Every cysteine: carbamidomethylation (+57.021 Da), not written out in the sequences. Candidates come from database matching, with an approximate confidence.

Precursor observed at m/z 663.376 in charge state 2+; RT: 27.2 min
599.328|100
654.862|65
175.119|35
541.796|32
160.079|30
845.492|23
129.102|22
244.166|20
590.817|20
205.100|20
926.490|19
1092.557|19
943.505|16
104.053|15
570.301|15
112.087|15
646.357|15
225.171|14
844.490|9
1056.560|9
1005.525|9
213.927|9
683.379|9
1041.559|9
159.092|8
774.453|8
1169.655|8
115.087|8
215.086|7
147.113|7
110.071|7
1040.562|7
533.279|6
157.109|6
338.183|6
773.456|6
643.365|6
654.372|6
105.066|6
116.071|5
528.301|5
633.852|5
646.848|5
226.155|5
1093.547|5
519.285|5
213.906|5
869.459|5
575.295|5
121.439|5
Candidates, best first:
1. RLGENIWGRPK (99%)
Neutral mass: 1324.737 Da | Order taken from the database: G3-N5
Interpreted peaks:
599.328|100 (none)
654.862|65 (parent-NH3^2)
175.119|35 (none)
541.796|32 (b9^2)
160.079|30 (none)
845.492|23 (none)
129.102|22 (y1-H2O)
244.166|20 (y2)
590.817|20 (none)
205.100|20 (none)
926.490|19 (b8)
1092.557|19 (none)
943.505|16 (none)
104.053|15 (none)
570.301|15 (b5)
112.087|15 (Imm-R-NH3)
646.357|15 (none)
225.171|14 (none)
844.490|9 (none)
1056.560|9 (y9)
1005.525|9 (none)
213.927|9 (none)
683.379|9 (b6)
1041.559|9 (none)
159.092|8 (Imm-W)
774.453|8 (none)
1169.655|8 (y10)
115.087|8 (none)
215.086|7 (none)
147.113|7 (y1)
110.071|7 (none)
1040.562|7 (none)
533.279|6 (b9-NH3^2)
157.109|6 (none)
338.183|6 (none)
773.456|6 (none)
643.365|6 (y5)
654.372|6 (parent-H2O^2)
105.066|6 (none)
116.071|5 (none)
528.301|5 (none)
633.852|5 (none)
646.848|5 (none)
226.155|5 (y2-H2O)
1093.547|5 (none)
519.285|5 (none)
213.906|5 (none)
869.459|5 (b7)
575.295|5 (none)
121.439|5 (none)

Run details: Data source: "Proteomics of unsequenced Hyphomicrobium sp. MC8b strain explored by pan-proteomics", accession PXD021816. Organism(s): Hyphomicrobium sp. MC8b. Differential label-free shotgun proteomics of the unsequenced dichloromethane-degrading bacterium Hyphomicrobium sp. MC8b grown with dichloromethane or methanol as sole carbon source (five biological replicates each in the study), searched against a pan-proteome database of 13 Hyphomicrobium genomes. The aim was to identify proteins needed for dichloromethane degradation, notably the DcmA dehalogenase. Sample details: strain: MC8b; material: cells; medium: mineral minimal medium; time: exponential phase; genome: PRJEB40967. Protease: trypsin. These spectra were measured on Q Exactive HF.